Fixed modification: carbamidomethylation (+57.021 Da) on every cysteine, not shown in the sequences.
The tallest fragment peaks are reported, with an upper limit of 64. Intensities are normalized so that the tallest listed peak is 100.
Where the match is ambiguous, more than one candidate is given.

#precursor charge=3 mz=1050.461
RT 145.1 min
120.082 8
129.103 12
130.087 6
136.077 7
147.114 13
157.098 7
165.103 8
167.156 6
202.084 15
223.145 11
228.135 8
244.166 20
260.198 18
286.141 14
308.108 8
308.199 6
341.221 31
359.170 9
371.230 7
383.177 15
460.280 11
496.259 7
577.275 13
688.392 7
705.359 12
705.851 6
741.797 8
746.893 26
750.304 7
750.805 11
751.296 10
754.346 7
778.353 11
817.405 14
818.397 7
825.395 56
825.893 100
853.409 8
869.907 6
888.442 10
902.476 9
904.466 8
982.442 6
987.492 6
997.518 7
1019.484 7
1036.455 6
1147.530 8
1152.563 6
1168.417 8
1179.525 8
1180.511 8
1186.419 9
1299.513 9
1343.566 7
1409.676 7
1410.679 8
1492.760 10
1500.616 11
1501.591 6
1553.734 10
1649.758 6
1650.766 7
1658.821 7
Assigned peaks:
120.082,Imm-F
129.103,y1-H2O
130.087,y1-NH3
136.077,Imm-Y
147.114,y1
260.198,y2
308.199,internal-PPL
359.170,b3
371.230,y3-H2O
460.280,y4
577.275,b5
688.392,y6
741.797,b13-H2O 2+
750.805,b13 2+
825.395,y14 2+
825.893,y14 2+ 13C
904.466,y8
1019.484,y9
1168.417,b10-H2O
1179.525,y10
1186.419,b10
1299.513,b11
1649.758,y14
1650.766,y14 13C
Proposed sequence: RSDFASN[Deamidated]CCSINSPPLYCDSEIDAELK - 85%
Elemental formula: C130H201N35O50S3 | Monoisotopic mass: 3148.3424 Da | Cleavages seen: 12 of 26

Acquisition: The sample was obtained from Homo sapiens. Experimental condition: method: Q Exactive, LC-MS/MS. Ion dissociation was performed by HCD.